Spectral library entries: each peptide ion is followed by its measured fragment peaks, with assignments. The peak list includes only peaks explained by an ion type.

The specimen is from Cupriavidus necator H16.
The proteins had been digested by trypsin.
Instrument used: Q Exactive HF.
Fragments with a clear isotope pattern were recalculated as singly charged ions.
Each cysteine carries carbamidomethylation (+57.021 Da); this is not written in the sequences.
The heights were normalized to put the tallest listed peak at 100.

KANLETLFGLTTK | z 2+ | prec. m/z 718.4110
101.107 (rel. 7) a1
120.081 (rel. 14) imm. F
129.102 (rel. 100) y1-H2O
130.087 (rel. 18) y1-NH3
147.113 (rel. 28) y1
182.128 (rel. 5) b2-H2O
200.139 (rel. 11) b2
215.138 (rel. 8) int. TL
228.134 (rel. 6) int. NL
230.151 (rel. 7) y2-H2O
248.161 (rel. 16) y2
297.155 (rel. 6) b3-NH3
349.209 (rel. 17) y3
519.313 (rel. 11) y5
666.380 (rel. 8) y6
880.513 (rel. 8) y8
1307.715 (rel. 9) y12
Match confidence: 99%